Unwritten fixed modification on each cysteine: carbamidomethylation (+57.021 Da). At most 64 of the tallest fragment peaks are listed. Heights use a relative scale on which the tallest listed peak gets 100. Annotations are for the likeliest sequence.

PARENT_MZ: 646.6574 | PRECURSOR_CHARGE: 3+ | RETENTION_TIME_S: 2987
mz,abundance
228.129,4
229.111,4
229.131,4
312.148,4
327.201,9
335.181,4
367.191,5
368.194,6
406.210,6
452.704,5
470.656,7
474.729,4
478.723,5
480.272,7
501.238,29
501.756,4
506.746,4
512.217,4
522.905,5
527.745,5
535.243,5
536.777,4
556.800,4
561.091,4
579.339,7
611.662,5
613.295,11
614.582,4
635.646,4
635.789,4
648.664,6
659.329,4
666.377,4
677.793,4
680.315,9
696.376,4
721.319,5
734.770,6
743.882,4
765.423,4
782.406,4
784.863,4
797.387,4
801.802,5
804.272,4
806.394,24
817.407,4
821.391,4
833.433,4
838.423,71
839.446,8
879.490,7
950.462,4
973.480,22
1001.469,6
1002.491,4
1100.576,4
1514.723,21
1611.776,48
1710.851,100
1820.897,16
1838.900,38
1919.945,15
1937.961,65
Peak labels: 367.19 y3 +GYK | 480.27 y4 +L | 579.34 y5 +V | 666.38 y6 +S | 1100.58 y10 | 1514.72 y13 +HYN | 1611.78 y14 +P | 806.39 y14++ | 1710.85 y15 +V | 1838.90 y16 +Q | 327.20 b3 +VQV | 838.42 b7 | 1001.47 b8 +Y | 501.24 b8++ | 680.32 b12++ | 797.39 y14-H2O++ | 1820.90 y16-H2O | 821.39 b7-NH3 | 973.48 a8 | 1937.96 prec
Best candidate: VQVPHYNYVGDSVLGYK (almost certain)
PTMs: none
Chemical formula: C90H132N22O26
Matched intensity: 69%
Backbone bonds with an ion: 10 of 16
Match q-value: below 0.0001
Precursor neutral mass: 1936.950 Da
Stretches of unproven order: H5-N7, V9-D11, G15-K17

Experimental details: Proteolysis was carried out with trypsin.